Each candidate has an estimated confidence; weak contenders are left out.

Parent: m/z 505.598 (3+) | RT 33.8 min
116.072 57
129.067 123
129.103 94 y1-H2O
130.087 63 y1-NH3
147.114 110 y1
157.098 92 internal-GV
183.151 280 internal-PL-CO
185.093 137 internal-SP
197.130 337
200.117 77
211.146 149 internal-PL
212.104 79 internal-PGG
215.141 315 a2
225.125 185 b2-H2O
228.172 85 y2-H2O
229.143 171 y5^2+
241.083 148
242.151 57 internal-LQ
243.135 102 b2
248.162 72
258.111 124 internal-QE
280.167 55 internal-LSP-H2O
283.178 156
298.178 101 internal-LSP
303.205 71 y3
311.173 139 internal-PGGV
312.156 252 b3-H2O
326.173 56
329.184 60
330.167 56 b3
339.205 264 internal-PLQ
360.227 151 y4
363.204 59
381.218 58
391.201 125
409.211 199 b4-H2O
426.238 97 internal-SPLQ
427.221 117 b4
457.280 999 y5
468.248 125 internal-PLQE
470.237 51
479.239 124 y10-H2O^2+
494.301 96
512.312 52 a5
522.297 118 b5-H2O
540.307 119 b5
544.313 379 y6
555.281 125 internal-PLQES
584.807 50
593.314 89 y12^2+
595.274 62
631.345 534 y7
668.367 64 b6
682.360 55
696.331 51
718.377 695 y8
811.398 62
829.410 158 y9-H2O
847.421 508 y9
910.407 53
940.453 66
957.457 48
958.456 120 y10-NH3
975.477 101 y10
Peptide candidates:
- ELSPLQESSSPGGVK: 99%
Mods: none
Elemental formula: C64H107N17O25
Monoisotopic mass: 1513.7624 Da
Intensity explained: 80%
Cleavages seen: 12 of 14
Protein: Myosin light chain kinase 3 (MYLK3, Q32MK0)
Protein positions: 399-413
Measured neutral mass: 1513.772 Da
Order taken from the database: E1-L2, G13-V14

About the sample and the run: The sample was sourced from Homo sapiens. enzyme=trypsin. Peptide fragmentation: HCD.